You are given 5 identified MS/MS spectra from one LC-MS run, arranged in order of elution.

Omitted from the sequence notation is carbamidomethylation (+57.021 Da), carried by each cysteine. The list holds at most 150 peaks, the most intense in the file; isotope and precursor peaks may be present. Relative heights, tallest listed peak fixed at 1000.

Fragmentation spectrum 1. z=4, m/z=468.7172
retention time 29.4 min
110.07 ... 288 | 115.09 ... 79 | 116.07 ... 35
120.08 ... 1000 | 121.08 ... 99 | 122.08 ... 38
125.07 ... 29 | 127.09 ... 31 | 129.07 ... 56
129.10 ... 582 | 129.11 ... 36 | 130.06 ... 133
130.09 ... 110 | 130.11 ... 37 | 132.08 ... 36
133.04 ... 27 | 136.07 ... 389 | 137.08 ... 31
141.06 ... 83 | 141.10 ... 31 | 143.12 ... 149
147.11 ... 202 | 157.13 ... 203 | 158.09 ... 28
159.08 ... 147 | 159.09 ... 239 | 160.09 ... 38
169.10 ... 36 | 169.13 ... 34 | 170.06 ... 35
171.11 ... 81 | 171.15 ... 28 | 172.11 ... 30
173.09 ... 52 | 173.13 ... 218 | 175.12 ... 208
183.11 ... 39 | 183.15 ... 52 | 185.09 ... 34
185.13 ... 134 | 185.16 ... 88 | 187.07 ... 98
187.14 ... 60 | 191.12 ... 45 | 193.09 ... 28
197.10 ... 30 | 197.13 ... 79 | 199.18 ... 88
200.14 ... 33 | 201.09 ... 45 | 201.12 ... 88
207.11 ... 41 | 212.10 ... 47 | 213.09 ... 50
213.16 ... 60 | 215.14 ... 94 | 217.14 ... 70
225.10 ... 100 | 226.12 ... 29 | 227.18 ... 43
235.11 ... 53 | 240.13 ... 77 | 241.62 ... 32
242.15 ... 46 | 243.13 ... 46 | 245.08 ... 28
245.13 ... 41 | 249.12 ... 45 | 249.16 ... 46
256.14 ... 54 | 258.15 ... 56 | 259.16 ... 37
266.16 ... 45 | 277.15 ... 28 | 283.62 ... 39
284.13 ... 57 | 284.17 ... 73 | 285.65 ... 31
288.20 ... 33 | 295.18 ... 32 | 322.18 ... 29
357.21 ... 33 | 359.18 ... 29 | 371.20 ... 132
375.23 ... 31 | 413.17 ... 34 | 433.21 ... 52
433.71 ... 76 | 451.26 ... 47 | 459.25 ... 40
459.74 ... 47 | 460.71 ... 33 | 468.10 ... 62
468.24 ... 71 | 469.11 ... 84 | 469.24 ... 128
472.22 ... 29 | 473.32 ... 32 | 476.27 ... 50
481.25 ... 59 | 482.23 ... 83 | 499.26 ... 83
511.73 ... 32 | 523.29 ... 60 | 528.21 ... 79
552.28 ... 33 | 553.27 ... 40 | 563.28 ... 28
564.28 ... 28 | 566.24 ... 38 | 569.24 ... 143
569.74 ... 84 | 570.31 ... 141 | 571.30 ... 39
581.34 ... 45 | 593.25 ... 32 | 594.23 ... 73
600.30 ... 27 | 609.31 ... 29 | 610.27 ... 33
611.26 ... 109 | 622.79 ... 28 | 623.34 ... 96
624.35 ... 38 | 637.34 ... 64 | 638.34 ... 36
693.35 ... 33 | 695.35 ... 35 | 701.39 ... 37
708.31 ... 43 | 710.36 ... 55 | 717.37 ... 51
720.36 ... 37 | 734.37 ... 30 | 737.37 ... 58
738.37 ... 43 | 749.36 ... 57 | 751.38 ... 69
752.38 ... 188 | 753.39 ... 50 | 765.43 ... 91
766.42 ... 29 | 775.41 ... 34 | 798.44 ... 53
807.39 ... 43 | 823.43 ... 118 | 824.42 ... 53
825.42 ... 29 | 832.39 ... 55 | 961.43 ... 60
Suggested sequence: QCKPNPWEDFAQSHK (confidence 0.99)
Modified residues: only the fixed ones
Matched intensity: 35%
Bond coverage: 9 of 14
Measured neutral mass: 1870.840 Da
Peak labels: 147.11 y1, 284.17 y2, 371.20 y3, 499.26 y4, 285.65 y5++, 717.37 y6, 359.18 y6++, 832.39 y7, 961.43 y8, 622.79 y10++, 129.10 y1-H2O, 130.09 y1-NH3, 266.16 y2-H2O, 481.25 y4-H2O, 482.23 y4-NH3, 241.62 y4-NH3++, 552.28 y5-H2O, 553.27 y5-NH3, 472.22 y8-H2O++, 610.27 b5-H2O, 611.26 b5-NH3, 708.31 b6-NH3, 511.73 b8-H2O++, 569.24 b9-H2O++, 528.21 PWED internal, 110.07 imm(H), 120.08 imm(F), 133.04 imm(C(cam)), 159.09 imm(W), 121.08 imm(F) iso1, 160.09 imm(W) iso1, 569.74 b9-H2O++ iso1

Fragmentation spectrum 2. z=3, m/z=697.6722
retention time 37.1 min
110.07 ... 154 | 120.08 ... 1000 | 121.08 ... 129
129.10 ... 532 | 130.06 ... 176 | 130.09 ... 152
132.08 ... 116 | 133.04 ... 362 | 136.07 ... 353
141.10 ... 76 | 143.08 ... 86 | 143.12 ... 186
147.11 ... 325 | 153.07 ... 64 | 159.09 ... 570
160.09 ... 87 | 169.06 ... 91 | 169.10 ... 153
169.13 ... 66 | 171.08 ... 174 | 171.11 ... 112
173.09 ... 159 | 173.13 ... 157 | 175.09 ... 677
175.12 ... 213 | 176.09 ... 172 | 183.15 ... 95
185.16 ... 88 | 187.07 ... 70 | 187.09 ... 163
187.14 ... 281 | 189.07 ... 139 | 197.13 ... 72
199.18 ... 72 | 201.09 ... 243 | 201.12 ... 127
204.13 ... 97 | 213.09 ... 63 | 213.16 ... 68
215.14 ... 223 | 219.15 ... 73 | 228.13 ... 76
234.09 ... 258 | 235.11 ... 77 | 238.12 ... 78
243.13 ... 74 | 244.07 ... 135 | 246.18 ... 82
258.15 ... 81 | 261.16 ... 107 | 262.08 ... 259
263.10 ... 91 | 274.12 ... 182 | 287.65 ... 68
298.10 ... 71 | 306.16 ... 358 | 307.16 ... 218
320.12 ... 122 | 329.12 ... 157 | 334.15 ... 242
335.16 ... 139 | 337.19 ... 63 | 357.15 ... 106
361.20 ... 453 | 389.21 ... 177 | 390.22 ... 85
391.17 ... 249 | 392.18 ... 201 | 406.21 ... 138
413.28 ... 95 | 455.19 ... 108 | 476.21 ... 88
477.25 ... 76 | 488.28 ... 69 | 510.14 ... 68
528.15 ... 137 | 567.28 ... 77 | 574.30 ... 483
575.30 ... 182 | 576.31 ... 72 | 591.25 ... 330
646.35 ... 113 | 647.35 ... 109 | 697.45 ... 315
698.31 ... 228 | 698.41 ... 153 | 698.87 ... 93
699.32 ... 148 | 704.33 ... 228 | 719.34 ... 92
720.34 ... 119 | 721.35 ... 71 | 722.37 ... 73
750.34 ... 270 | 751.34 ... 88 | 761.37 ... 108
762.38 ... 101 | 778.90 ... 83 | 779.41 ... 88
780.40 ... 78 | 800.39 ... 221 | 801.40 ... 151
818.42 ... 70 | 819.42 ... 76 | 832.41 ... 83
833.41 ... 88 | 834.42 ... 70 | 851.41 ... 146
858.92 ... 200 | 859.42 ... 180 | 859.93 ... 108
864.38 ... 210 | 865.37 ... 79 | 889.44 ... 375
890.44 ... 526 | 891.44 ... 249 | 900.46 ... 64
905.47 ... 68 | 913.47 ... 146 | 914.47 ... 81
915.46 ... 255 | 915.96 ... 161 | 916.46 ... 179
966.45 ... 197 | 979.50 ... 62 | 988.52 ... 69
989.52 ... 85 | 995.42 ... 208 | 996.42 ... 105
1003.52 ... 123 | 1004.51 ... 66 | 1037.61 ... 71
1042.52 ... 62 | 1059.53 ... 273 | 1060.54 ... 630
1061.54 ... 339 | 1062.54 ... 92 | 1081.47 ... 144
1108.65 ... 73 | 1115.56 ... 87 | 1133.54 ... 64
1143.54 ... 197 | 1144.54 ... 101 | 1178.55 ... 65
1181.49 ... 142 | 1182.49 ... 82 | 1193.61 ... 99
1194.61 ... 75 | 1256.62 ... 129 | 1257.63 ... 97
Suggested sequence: CTLCIDRLEEGGIPACVK (confidence 0.99)
Modified residues: only the fixed ones
Matched intensity: 18%
Bond coverage: 9 of 17
Measured neutral mass: 2089.995 Da
Peak labels: 147.11 y1, 246.18 y2, 406.21 y3, 477.25 y4, 574.30 y5, 287.65 y5++, 722.37 y13++, 778.90 y14++, 858.92 y15++, 915.46 y16++, 262.08 b2, 129.10 y1-H2O, 130.09 y1-NH3, 244.07 b2-H2O, 357.15 b3-H2O, 1143.54 b9-H2O, 133.04 a1, 234.09 a2, 575.30 y5 iso1, 576.31 y5 iso2, 859.42 y15++ iso1, 915.96 y16++ iso1, 1144.54 b9-H2O iso1
Further peaks fit a co-eluting peptide: FWGLGADGTVGANK [z=2] - 334.15 b2, 389.21 y4, 391.17 b3, 646.35 y7, 761.37 y8, 832.41 y9, 889.44 y10, 1059.53 y12

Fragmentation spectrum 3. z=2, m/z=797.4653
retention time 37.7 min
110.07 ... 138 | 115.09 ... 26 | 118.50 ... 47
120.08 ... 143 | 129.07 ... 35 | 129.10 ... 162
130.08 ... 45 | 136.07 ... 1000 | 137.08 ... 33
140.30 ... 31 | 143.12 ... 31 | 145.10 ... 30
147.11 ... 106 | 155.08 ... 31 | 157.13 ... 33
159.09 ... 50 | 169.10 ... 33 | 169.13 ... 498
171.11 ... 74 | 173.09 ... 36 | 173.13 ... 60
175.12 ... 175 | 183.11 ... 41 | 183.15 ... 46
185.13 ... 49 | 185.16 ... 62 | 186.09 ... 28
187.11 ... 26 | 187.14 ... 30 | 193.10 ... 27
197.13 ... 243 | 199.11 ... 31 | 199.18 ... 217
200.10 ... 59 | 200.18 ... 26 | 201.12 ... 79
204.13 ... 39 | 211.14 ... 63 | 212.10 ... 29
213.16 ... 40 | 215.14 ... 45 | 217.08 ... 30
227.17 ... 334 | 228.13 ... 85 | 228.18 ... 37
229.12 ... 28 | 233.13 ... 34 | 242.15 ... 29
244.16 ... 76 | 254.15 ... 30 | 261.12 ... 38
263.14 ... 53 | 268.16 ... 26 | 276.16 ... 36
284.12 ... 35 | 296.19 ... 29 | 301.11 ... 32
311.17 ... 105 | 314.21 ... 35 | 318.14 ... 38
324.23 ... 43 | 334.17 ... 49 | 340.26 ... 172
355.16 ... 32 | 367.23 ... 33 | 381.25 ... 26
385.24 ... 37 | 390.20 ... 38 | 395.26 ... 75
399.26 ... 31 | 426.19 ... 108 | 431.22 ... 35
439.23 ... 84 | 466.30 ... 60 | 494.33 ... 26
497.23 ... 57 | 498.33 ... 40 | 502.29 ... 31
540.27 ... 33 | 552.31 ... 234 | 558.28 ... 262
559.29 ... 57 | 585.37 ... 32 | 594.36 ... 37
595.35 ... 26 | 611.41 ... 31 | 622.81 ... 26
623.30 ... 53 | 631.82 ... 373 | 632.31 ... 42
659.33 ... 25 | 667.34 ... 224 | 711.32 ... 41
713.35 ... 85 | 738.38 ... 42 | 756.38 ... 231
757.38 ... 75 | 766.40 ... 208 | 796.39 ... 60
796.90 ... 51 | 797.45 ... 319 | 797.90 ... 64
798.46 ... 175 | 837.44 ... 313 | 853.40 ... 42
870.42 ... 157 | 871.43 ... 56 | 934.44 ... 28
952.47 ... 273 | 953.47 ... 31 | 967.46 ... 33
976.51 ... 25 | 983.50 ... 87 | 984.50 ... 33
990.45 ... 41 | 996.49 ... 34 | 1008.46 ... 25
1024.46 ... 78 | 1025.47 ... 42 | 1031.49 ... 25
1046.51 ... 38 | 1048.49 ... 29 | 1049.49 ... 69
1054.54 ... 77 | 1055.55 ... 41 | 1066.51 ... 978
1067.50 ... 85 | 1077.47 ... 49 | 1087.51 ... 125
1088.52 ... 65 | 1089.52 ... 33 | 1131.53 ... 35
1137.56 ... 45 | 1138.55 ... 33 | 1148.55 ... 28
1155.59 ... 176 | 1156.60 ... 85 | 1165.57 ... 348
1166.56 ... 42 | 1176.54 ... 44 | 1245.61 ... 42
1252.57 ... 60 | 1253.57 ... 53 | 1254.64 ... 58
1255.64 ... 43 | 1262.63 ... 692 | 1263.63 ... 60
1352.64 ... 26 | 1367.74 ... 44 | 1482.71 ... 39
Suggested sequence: LILVTAINPTPAGEGK (confidence 0.99)
Modified residues: none
Matched intensity: 20%
Bond coverage: 12 of 15
Measured neutral mass: 1592.916 Da
Peak labels: 147.11 y1, 204.13 y2, 390.20 y4, 558.28 y6, 659.33 y7, 756.38 y8, 870.42 y9, 983.50 y10, 1054.54 y11, 1155.59 y12, 1367.74 y14, 227.17 b2, 340.26 b3, 611.41 b6, 129.10 y1-H2O, 130.08 y1-NH3, 187.11 y2-NH3, 540.27 y6-H2O, 853.40 y9-NH3, 199.18 a2, 200.18 a2 iso1, 228.18 b2 iso1, 559.29 y6 iso1, 757.38 y8 iso1, 871.43 y9 iso1, 984.50 y10 iso1, 1055.55 y11 iso1, 1156.60 y12 iso1

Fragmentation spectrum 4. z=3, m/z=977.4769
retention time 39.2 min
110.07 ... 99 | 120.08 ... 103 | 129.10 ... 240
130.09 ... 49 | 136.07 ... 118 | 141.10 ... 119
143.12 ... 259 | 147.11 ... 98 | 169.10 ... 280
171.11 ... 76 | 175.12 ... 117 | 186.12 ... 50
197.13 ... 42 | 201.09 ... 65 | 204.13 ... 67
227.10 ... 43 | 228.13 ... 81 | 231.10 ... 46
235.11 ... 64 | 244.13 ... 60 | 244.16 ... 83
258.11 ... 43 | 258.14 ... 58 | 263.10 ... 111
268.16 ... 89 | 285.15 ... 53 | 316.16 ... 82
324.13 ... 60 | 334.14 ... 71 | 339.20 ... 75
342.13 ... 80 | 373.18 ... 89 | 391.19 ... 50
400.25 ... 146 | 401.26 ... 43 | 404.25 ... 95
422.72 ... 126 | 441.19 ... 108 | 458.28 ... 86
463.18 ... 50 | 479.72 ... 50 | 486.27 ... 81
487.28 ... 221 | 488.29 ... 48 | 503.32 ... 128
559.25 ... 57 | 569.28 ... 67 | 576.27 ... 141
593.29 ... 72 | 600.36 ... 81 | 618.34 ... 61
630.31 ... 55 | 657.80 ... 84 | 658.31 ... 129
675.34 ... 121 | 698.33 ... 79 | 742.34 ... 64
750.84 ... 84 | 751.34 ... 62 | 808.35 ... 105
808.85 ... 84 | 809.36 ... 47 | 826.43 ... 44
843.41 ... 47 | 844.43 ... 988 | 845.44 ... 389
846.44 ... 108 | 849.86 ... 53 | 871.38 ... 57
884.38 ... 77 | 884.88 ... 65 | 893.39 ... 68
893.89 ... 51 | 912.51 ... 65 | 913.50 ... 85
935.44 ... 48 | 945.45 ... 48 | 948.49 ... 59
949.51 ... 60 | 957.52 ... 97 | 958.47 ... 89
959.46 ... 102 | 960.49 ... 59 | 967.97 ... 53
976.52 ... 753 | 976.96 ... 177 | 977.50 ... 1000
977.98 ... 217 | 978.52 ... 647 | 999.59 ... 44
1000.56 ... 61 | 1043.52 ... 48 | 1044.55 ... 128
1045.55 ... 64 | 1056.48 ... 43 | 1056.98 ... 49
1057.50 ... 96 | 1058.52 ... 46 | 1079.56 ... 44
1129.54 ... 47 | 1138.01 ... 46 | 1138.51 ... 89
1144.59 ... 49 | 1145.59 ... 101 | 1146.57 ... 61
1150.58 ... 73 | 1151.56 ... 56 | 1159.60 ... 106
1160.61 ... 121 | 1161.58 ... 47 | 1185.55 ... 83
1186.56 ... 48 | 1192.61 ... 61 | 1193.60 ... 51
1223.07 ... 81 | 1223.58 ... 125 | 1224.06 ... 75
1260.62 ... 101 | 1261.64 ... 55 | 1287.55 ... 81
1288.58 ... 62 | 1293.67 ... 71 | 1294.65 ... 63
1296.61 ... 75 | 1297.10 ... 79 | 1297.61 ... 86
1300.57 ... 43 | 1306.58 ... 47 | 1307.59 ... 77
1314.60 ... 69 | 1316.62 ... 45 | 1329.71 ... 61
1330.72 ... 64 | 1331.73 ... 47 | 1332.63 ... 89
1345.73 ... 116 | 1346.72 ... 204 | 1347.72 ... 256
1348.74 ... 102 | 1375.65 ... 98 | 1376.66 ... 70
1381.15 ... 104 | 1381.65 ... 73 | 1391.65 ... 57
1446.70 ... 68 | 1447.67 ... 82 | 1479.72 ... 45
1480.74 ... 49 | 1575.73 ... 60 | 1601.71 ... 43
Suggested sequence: GLPAFGIYGHDVQEADDTSIPEDVKEK (confidence 0.99)
Modified residues: none
Matched intensity: 37%
Bond coverage: 19 of 26
Measured neutral mass: 2929.409 Da
Peak labels: 147.11 y1, 404.25 y3, 503.32 y4, 618.34 y5, 844.43 y7, 422.72 y7++, 957.52 y8, 1044.55 y9, 1145.59 y10, 1260.62 y11, 1375.65 y12, 1446.70 y13, 1575.73 y14, 1056.48 y19++, 1138.01 y20++, 1223.07 y22++, 1296.61 y23++, 958.47 y26+++, 171.11 b2, 268.16 b3, 339.20 b4, 486.27 b5, 893.39 b17++, 129.10 y1-H2O, 130.09 y1-NH3, 258.14 y2-H2O, 826.43 y7-H2O, 1185.55 y21-H2O++, 884.38 b17-H2O++, 143.12 a2, 458.28 a5, 316.16 PAF internal, 342.13 PED internal, 373.18 PAFG internal, 391.19 GIYG internal, 441.19 PEDV internal, 698.33 PEDVKE internal, 110.07 imm(H), 120.08 imm(F), 136.07 imm(Y), 845.44 y7 iso1, 846.44 y7 iso2, 884.88 b17-H2O++ iso1, 893.89 b17++ iso1, 1045.55 y9 iso1, 1056.98 y19++ iso1, 1138.51 y20++ iso1, 1223.58 y22++ iso1, 1297.10 y23++ iso1, 1297.61 y23++ iso2, 1376.66 y12 iso1

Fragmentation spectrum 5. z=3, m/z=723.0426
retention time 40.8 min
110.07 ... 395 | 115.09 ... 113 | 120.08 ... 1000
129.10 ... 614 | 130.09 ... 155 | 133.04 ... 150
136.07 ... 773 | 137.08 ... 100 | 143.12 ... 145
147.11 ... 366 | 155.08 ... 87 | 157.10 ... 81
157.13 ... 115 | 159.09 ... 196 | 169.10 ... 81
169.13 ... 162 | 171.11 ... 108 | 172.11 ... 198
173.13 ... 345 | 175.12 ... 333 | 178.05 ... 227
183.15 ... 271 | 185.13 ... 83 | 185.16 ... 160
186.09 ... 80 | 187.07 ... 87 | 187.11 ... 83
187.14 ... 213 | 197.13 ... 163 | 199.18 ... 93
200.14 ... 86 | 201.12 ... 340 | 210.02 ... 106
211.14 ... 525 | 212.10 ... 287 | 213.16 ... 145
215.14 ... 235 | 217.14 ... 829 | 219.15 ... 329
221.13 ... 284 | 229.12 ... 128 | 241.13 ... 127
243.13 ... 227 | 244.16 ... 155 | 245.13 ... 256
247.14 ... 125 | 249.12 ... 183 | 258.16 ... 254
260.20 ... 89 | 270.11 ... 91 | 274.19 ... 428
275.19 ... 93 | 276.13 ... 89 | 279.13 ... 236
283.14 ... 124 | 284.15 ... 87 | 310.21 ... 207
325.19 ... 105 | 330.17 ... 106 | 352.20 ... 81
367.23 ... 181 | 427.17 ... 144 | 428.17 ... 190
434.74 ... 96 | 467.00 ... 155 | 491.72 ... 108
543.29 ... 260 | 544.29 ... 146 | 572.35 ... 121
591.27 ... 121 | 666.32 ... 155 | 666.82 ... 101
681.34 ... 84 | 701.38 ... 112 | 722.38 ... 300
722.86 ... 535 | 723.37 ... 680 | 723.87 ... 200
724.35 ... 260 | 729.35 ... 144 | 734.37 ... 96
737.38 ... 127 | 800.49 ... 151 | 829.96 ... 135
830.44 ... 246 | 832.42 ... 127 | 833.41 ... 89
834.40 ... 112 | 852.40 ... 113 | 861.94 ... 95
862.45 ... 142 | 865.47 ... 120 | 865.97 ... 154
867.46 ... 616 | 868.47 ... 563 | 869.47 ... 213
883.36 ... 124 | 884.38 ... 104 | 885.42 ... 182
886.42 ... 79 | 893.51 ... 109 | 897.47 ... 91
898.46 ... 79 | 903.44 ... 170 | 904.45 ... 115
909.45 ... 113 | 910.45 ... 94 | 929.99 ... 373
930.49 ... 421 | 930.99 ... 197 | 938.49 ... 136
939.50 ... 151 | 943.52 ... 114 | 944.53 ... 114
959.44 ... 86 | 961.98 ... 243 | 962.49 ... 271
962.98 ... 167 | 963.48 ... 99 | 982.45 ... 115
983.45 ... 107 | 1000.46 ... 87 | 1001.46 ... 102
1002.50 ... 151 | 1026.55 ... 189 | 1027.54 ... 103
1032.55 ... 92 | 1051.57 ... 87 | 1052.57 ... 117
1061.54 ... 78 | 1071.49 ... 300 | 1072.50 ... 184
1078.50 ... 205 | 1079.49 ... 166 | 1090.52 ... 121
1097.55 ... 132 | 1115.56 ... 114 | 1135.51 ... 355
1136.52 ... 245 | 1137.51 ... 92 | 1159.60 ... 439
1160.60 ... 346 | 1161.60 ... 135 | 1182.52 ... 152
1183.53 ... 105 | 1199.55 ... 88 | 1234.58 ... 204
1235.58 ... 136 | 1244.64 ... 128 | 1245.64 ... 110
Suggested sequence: MIEAPRPNPAM[+15.9949]IEEGLLNR (confidence 0.90)
Modified residues: oxidation on M11
Matched intensity: 17%
Bond coverage: 9 of 18
Measured neutral mass: 2166.106 Da
Peak labels: 175.12 y1, 572.35 y5, 701.38 y6, 830.44 y7, 943.52 y8, 861.94 y15++, 897.47 y16++, 961.98 y17++, 245.13 b2, 909.45 b8, 1026.55 y9-CH4SO, 865.47 y16-CH4SO++, 929.99 y17-CH4SO++, 681.34 b6-NH3, 217.14 a2, 862.45 y15++ iso1, 865.97 y16-CH4SO++ iso1, 910.45 b8 iso1, 930.49 y17-CH4SO++ iso1, 930.99 y17-CH4SO++ iso2, 944.53 y8 iso1, 962.49 y17++ iso1, 962.98 y17++ iso2, 963.48 y17++ iso3

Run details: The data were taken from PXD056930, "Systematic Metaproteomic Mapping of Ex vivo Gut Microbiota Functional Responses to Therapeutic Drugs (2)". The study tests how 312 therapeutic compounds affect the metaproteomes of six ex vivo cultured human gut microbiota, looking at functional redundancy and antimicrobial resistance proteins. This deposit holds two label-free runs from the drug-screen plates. Experimental condition: organism: human gut metagenome; material: feces (ex vivo cultured gut microbiota). Enzyme used for proteolysis: trypsin. Data were collected with HCD fragmentation on Orbitrap Exploris 480.